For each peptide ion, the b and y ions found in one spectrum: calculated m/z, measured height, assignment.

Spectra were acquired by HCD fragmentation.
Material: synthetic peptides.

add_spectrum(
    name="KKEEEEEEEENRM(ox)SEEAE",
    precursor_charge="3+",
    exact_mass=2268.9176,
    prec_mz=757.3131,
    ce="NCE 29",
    x=[129.102, 148.060, 219.098, 257.197, 348.140, 386.240, 451.709, 515.282, 516.230, 580.751, 644.325, 645.273, 702.294, 773.368, 780.345, 853.862, 897.378, 902.410, 961.900, 1026.421, 1031.453, 1061.939],
    RelativeIntensity=[67, 737, 592, 63, 57, 33, 64, 34, 102, 135, 45, 82, 71, 60, 92, 135, 148, 80, 622, 1000, 53, 518],
    label=["b2++", "y1+", "y2+", "b2+", "y3+", "b3+", "b7++", "b4+", "b8++", "b9++", "b5+", "b10++", "b11++", "b6+", "b12++", "b13++", "b14++", "b7+", "b15++", "b16++", "b8+", "b17++"]
)

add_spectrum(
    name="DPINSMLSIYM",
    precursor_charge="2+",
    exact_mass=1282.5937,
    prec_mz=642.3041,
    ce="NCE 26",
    x=[150.058, 213.087, 313.122, 326.171, 426.206, 440.214, 527.246, 658.286, 771.371, 858.403, 971.487, 1134.550],
    RelativeIntensity=[551, 12, 1000, 19, 27, 16, 25, 77, 263, 281, 192, 79],
    label=["y1+", "b2+", "y2+", "b3+", "y3+", "b4+", "b5+", "b6+", "b7+", "b8+", "b9+", "b10+"]
)

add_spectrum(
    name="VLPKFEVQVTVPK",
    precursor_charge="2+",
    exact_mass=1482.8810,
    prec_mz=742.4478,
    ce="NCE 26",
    x=[147.113, 213.160, 244.166, 310.213, 343.234, 438.307, 444.282, 471.276, 520.811, 523.798, 543.350, 571.334, 587.845, 636.372, 671.409, 692.914, 714.419, 770.477, 813.487, 899.520, 941.545, 1040.614, 1046.588, 1141.662, 1174.683, 1240.730, 1271.736],
    RelativeIntensity=[20, 59, 301, 3, 26, 3, 17, 8, 8, 2, 10, 15, 29, 1000, 16, 53, 16, 18, 8, 26, 8, 8, 81, 13, 13, 39, 57],
    label=["y1+", "b2+", "y2+", "b3+", "y3+", "b4+", "y4+", "b8++", "b9++", "y9++", "y5+", "b10++", "y10++", "y11++", "y6+", "y12++", "b6+", "y7+", "b7+", "y8+", "b8+", "b9+", "y9+", "b10+", "y10+", "b11+", "y11+"]
)

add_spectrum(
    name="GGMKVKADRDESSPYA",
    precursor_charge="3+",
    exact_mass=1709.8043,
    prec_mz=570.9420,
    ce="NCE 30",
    x=[253.118, 350.171, 374.186, 473.254, 529.774, 594.296, 637.812, 669.320, 681.328, 729.854, 811.386],
    RelativeIntensity=[50, 88, 10, 33, 11, 20, 45, 12, 1000, 79, 254],
    label=["y2+", "y3+", "b4+", "b5+", "b10++", "b11++", "b12++", "y12++", "b13++", "b14++", "b15++"]
)

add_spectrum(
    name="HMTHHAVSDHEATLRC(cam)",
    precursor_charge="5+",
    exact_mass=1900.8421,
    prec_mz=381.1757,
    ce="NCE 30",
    x=[179.048, 269.107, 322.640, 335.150, 358.158, 370.154, 385.170, 428.184, 448.234, 507.213, 508.722, 577.251, 1016.437],
    RelativeIntensity=[230, 170, 242, 1000, 257, 105, 216, 215, 426, 205, 411, 110, 118],
    label=["y1+", "b2+", "b5++", "y2+", "b6++", "b3+", "b10+++", "b11+++", "y3+", "b4+", "b9++", "b10++", "b9+"]
)

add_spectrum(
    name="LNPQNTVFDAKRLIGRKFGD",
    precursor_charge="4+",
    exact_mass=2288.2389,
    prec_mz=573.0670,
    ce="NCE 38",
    x=[134.045, 191.066, 227.122, 228.134, 325.187, 338.135, 420.923, 459.265, 466.230, 508.288, 531.314, 541.311, 574.993, 595.362, 613.008, 630.880, 655.694, 688.045, 688.394, 761.928, 792.436, 811.462, 861.986, 905.520, 919.008, 983.037],
    RelativeIntensity=[164, 20, 33, 380, 19, 17, 170, 23, 49, 139, 39, 22, 19, 53, 28, 849, 25, 148, 629, 1000, 39, 395, 455, 81, 663, 204],
    label=["y1+", "y2+", "y6+++", "b2+", "b3+", "y3+", "y11+++", "y12+++", "y4+", "y13+++", "y9++", "y14+++", "y15+++", "y10++", "y16+++", "y11++", "y17+++", "y18+++", "y12++", "y13++", "y7+", "y14++", "y15++", "y8+", "y16++", "y17++"]
)

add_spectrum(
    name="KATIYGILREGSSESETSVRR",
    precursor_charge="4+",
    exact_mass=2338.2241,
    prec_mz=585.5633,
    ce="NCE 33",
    x=[175.119, 200.139, 215.648, 259.164, 301.187, 309.688, 331.220, 374.209, 414.271, 417.725, 430.288, 482.246, 517.320, 525.762, 531.604, 531.614, 569.299, 588.306, 597.789, 618.368, 634.356, 637.322, 642.661, 645.364, 662.310, 680.355, 714.038, 722.378, 737.717, 740.361, 747.411, 753.402, 796.903, 796.918, 834.443, 853.445, 861.439, 881.956, 955.479, 963.485, 963.487, 1020.029],
    RelativeIntensity=[301, 118, 7, 9, 29, 209, 11, 8, 18, 157, 12, 12, 17, 13, 14, 14, 39, 232, 61, 24, 12, 31, 529, 9, 55, 291, 919, 19, 1000, 17, 12, 17, 26, 26, 12, 16, 13, 41, 72, 56, 56, 23],
    label=["y1+", "b2+", "y3++", "y4++", "b3+", "y5++", "y2+", "y6++", "b4+", "y7++", "y3+", "y8++", "y4+", "y9++", "y14+++", "b15+++", "y15+++", "y16+++", "y11++", "y5+", "b6+", "b18+++", "y17+++", "b12++", "y12++", "y18+++", "y19+++", "b20+++", "y20+++", "y13++", "y6+", "b14++", "y14++", "b15++", "y7+", "y15++", "b16++", "y16++", "b18++", "y8+", "y17++", "y18++"]
)

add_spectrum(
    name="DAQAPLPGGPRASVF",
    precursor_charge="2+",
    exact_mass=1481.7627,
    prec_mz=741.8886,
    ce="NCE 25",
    x=[166.086, 187.071, 265.155, 315.130, 386.167, 444.240, 483.220, 500.782, 549.309, 566.299, 584.827, 596.304, 609.815, 648.857, 659.349, 676.378, 684.375, 733.399, 750.378, 790.421, 807.400, 887.473, 1000.557, 1097.610, 1131.591, 1168.647, 1218.623, 1317.691],
    RelativeIntensity=[31, 67, 25, 534, 628, 144, 98, 17, 253, 9, 150, 139, 21, 51, 55, 26, 8, 64, 12, 36, 12, 746, 43, 1000, 10, 145, 20, 6],
    label=["y1+", "b2+", "y2+", "b3+", "b4+", "y9++", "b5+", "y10++", "y11++", "b12++", "y12++", "b6+", "b13++", "y13++", "b14++", "y6+", "y14++", "y7+", "b8+", "y8+", "b9+", "y9+", "y10+", "y11+", "b12+", "y12+", "b13+", "b14+"]
)

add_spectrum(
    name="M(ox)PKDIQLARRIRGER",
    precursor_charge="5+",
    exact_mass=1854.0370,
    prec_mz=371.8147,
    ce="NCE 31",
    x=[175.119, 181.095, 244.612, 245.095, 259.146, 262.828, 304.162, 315.688, 338.541, 361.183, 376.235, 393.738, 418.922, 446.927, 456.616, 488.217, 494.959, 498.961, 517.968, 537.657],
    RelativeIntensity=[321, 96, 12, 10, 9, 36, 18, 106, 110, 54, 554, 36, 791, 23, 492, 75, 1000, 22, 103, 739],
    label=["y1+", "y3++", "b4++", "b2+", "y4++", "y6+++", "y2+", "y5++", "y8+++", "y3+", "y9+++", "y6++", "y10+++", "b11+++", "y11+++", "b4+", "y12+++", "b12+++", "b13+++", "y13+++"]
)

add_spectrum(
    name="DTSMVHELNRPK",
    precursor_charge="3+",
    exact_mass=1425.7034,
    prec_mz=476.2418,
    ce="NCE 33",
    x=[147.113, 217.082, 244.166, 447.251, 496.785, 514.310, 562.306, 605.822, 627.394, 756.436, 893.495, 992.564],
    RelativeIntensity=[175, 180, 68, 831, 256, 183, 246, 1000, 383, 626, 374, 63],
    label=["y1+", "b2+", "y2+", "y7++", "y8++", "y4+", "y9++", "y10++", "y5+", "y6+", "y7+", "y8+"]
)

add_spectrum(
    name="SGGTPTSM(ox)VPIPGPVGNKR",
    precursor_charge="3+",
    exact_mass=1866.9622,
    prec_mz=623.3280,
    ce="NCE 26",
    x=[145.061, 175.119, 202.082, 303.130, 335.703, 364.214, 400.183, 412.741, 469.283, 474.278, 501.230, 517.809, 567.343, 573.347, 640.861, 670.399, 684.377, 727.421, 734.901, 735.298, 783.427, 824.474, 833.951, 834.366, 862.462, 890.972, 931.419, 937.558, 1034.611, 1044.503],
    RelativeIntensity=[37, 7, 73, 215, 78, 15, 5, 653, 5, 21, 5, 62, 26, 7, 33, 49, 64, 51, 49, 15, 1000, 401, 14, 113, 47, 13, 15, 5, 105, 84],
    label=["b2+", "y1+", "b3+", "b4+", "y6++", "y7++", "b5+", "y8++", "y9++", "y4+", "b6+", "y10++", "y11++", "y5+", "y12++", "y6+", "y13++", "y7+", "y14++", "b8+", "y15++", "y8+", "y16++", "b9+", "y17++", "y18++", "b10+", "y9+", "y10+", "b11+"]
)

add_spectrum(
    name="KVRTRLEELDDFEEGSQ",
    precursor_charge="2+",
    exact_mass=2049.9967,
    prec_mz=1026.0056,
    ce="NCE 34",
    x=[147.076, 228.171, 234.108, 291.130, 384.272, 420.173, 485.319, 506.799, 549.215, 563.341, 620.854, 641.421, 678.367, 696.284, 751.902, 816.423, 880.944, 883.547, 909.455, 912.424, 952.971, 961.958, 1012.590, 1125.674, 1240.701, 1355.728],
    RelativeIntensity=[119, 12, 74, 33, 34, 39, 9, 80, 16, 38, 743, 19, 1000, 45, 39, 186, 213, 34, 62, 19, 88, 242, 20, 16, 38, 18],
    label=["y1+", "b2+", "y2+", "y3+", "b3+", "y4+", "b4+", "b8++", "y5+", "b9++", "b10++", "b5+", "b11++", "y6+", "b12++", "b13++", "b14++", "b7+", "b15++", "y15++", "b16++", "y16++", "b8+", "b9+", "b10+", "b11+"]
)

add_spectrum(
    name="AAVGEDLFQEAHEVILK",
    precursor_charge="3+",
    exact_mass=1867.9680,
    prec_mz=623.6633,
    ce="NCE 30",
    x=[143.081, 147.113, 242.150, 260.197, 299.171, 369.729, 373.281, 472.349, 533.798, 601.392, 607.332, 663.874, 721.388, 738.451, 785.909, 809.488, 814.420, 863.954, 899.473, 938.531, 1066.589, 1213.658],
    RelativeIntensity=[205, 105, 72, 132, 24, 9, 60, 29, 33, 43, 160, 97, 190, 63, 133, 86, 1000, 311, 38, 99, 87, 87],
    label=["b2+", "y1+", "b3+", "y2+", "b4+", "y6++", "y3+", "y4+", "y9++", "y5+", "y10++", "y11++", "y12++", "y6+", "y13++", "y7+", "y14++", "y15++", "y16++", "y8+", "y9+", "y10+"]
)

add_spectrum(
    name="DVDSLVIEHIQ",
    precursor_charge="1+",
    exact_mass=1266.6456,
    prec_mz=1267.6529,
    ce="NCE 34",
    x=[147.076, 215.103, 260.160, 330.130, 397.219, 417.162, 526.262, 530.246, 629.314, 639.346, 738.414, 742.398, 851.499, 871.441, 938.531, 1008.500, 1053.557, 1121.584, 1152.626],
    RelativeIntensity=[71, 263, 247, 235, 1000, 541, 332, 880, 813, 274, 89, 193, 19, 144, 44, 362, 14, 158, 9],
    label=["y1+", "b2+", "y2+", "b3+", "y3+", "b4+", "y4+", "b5+", "b6+", "y5+", "y6+", "b7+", "y7+", "b8+", "y8+", "b9+", "y9+", "b10+", "y10+"]
)